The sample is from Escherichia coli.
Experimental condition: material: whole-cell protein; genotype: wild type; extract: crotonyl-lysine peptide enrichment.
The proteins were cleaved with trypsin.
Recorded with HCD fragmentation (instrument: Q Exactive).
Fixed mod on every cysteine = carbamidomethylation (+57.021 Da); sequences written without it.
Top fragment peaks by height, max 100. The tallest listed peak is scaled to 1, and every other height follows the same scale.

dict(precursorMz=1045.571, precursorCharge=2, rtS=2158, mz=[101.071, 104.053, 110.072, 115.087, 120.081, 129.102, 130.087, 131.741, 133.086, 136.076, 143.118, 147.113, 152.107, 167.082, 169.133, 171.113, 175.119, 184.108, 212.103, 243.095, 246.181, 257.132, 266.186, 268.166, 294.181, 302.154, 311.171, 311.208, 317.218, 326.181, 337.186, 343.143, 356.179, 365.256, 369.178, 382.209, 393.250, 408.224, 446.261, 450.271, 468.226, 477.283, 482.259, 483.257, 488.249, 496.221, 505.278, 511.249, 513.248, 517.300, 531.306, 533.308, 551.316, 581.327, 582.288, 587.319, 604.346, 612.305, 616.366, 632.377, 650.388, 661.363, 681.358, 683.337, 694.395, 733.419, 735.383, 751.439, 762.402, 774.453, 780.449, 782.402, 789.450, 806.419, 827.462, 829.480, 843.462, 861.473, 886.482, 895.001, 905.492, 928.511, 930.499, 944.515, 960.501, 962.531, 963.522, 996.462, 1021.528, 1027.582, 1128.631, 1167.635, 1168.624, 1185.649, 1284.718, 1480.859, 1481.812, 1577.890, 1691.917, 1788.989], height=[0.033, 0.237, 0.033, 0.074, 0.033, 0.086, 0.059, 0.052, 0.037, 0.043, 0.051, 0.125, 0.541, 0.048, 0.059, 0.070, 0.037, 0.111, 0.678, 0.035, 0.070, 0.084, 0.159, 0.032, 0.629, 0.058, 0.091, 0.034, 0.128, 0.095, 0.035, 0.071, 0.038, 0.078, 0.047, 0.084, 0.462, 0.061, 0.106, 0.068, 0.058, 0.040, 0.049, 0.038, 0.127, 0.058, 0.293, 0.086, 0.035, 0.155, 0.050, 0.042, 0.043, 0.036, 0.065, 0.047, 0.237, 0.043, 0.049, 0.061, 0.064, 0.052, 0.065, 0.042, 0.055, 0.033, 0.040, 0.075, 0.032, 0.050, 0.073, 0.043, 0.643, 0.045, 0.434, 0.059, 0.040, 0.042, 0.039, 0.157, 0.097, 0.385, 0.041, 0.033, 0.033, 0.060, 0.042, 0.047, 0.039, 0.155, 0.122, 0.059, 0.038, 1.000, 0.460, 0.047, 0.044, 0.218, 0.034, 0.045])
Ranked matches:
#1 GLMPNPK[+68.0262]VGTVTPNVAEAVK (firm)
PTMs: crotonylation on K7; Elemental formula: C93H156N24O28S; Monoisotopic mass: 2089.1242 Da; Matched intensity: 74%; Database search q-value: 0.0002; Neutral mass: 2089.127 Da; Order not fixed by the main ion series: G1-L2, P4-N5, P6-K7, P13-N14
Labelled peaks: 104.053 -> imm(M); 129.102 -> y1-18; 130.087 -> y1-17; 143.118 -> a2; 147.113 -> y1; 171.113 -> b2; 184.108 -> int PN-28; 212.103 -> int PN; 246.181 -> y2; 266.186 -> int PK[+68.0262]-28; 294.181 -> int PK[+68.0262]; 302.154 -> b3; 311.171 -> int PNV; 317.218 -> y3; 343.143 -> int MPN; 382.209 -> int PNVA; 393.250 -> int PK[+68.0262]V; 408.224 -> int NPK[+68.0262]; 446.261 -> y4; 450.271 -> int PK[+68.0262]VG; 496.221 -> b5-17; 505.278 -> int PNPK[+68.0262]; 511.249 -> int PNVAE; 513.248 -> b5; 517.300 -> y5; 551.316 -> int PK[+68.0262]VGT; 582.288 -> int PNVAEA; 604.346 -> int PNPK[+68.0262]V; 616.366 -> y6; 650.388 -> int PK[+68.0262]VGTV; 661.363 -> int PNPK[+68.0262]VG; 780.449 -> y15-18^2; 789.450 -> y15^2; 806.419 -> b7; 827.462 -> y8; 886.482 -> y17-17^2; 895.001 -> y17^2; 905.492 -> b8; 928.511 -> y9; 1027.582 -> y10; 1128.631 -> y11; 1167.635 -> y12-18; 1168.624 -> y12-17; 1185.649 -> y12; 1284.718 -> y13; 1577.890 -> y15; 1788.989 -> y17